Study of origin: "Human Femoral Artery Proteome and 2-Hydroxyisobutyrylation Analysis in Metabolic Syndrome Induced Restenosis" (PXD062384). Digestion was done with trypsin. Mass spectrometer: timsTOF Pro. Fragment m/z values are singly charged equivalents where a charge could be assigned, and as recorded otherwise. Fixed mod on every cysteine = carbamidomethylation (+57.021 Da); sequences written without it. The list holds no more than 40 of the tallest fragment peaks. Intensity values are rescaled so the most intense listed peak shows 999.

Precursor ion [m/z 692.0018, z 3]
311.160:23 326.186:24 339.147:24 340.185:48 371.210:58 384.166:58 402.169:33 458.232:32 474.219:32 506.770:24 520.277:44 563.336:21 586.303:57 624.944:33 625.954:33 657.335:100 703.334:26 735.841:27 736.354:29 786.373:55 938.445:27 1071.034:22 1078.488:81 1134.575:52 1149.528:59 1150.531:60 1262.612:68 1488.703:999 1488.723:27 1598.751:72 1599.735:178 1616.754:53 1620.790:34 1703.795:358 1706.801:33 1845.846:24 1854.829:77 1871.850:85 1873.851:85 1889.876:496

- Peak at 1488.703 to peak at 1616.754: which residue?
  The two peaks differ by 128.051; this matches glutamine (Q), residue mass 128.059.

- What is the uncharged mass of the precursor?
  In daltons, 2072.984, from (m/z − 1.00728) × 3.

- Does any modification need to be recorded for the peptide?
  None.

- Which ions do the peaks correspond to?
  - b3, 371.210
- y4, 520.277
- b5, 586.303
- y5, 657.335
- int PELAYE, 703.334
- y12-H2O 2+, 735.841
- y6, 786.373
- y8, 1078.488
- y9, 1149.528
- y9 M+1, 1150.531
- y10, 1262.612
- y12, 1488.703
- y13-H2O, 1598.751
- y13-NH3, 1599.735
- y13, 1616.754
- y14, 1703.795
- y15-H2O, 1871.850
- y15, 1889.876

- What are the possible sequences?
  AIWSQPELAYEEHHAHR
Reliability: 99%

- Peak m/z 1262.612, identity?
  m/z 1262.612 is identified as y10, representing the last 10 residues (LAYEEHHAHR), charge 1+.

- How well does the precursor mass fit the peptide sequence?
  With a calculated m/z of 692.0012, the error comes to +0.9 ppm.

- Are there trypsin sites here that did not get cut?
  No.

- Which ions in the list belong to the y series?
  y4, y5, y6, y8, y9, y10, y12, y13, y14 and y15.